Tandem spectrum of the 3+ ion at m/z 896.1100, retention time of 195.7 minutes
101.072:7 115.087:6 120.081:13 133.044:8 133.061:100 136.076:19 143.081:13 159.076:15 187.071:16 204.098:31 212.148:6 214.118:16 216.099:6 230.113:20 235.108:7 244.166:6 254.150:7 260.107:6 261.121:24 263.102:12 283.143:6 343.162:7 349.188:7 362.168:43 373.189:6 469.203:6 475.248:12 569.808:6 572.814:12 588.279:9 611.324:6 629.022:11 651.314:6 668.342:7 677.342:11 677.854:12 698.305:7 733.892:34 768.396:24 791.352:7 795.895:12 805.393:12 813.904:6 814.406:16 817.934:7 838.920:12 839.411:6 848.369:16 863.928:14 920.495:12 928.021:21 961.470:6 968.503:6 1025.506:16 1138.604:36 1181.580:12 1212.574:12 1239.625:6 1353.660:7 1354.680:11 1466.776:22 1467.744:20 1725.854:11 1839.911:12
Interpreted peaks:
- 133.06: y1
- 204.10: y2
- 261.12: y3
- 362.17: y4
- 475.25: y5
- 791.35: y9
- 848.37: y10
- 961.47: y11
- 143.08: b2
- 214.12: b3
- 968.50: b9
- 1025.51: b10
- 1138.60: b11
- 569.81: b11^2+
- 1239.63: b12
- 677.34: b13^2+
- 1466.78: b14
- 733.89: b14^2+
- 813.90: b15^2+
- 1725.85: b16
- 187.07: y2-NH3
- 814.41: b8-NH3
- 611.32: b12-H2O^2+
- 668.34: b13-H2O^2+
- 805.39: b15-NH3^2+
- 115.09: a2
- 159.08: internal TG
- 216.10: internal TN
- 230.11: internal TGA
- 235.11: internal AY
- 260.11: internal C[+57.0215]V
- 343.16: internal IGGD
- 373.19: internal LC[+57.0215]V
- 101.07: Q immonium
- 133.04: C(cam) immonium
- 136.08: Y immonium
Likeliest peptide: AAAYNLVQHGITNLC[+57.0215]VIGGDGSLTGAN [90%]
Formula: C114H184N34O39S
Monoisotopic mass: 2685.3181 Da
Precursor error: -3.7 ppm
Share of listed intensity explained: 66%
From protein: ATP-dependent 6-phosphofructokinase, liver type (PFKL, P17858)
Protein positions: 100-126
Species: Homo sapiens
Observed mass: 2685.308 Da

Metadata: Species of origin: Homo sapiens. The sample: material: formalin-fixed paraffin-embedded tumor tissue; clinical group: diffuse large B-cell lymphoma; mixed: patient tumor and super-SILAC cell line standard; extract: tryptic peptides, strong anion exchange fractionation. Peptides were fragmented with HCD.